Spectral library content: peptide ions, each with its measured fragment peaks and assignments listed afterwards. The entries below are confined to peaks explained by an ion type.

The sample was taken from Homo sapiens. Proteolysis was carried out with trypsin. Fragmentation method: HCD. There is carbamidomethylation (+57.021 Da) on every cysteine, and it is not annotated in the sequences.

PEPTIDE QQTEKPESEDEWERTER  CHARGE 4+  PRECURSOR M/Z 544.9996
101.07 73 a1
102.06 236 Imm-E
175.12 174 y1
240.10 142 b2-NH3
245.08 76 ED internal
438.72 151 y6^2
469.20 71 b4-H2O
503.24 239 y7^2
521.56 136 y12^3
540.50 855 prec-H2O^4
540.75 999 prec-NH3^4
560.75 197 y8^2
564.26 164 y13^3
597.30 70 b5-H2O
625.28 109 y9^2
640.96 155 y15^3
668.79 336 y10^2
724.31 80 y11-H2O^2
733.31 134 y11^2
733.81 145 y11^2 iso1
781.84 635 y12^2
Assignment confidence: 99%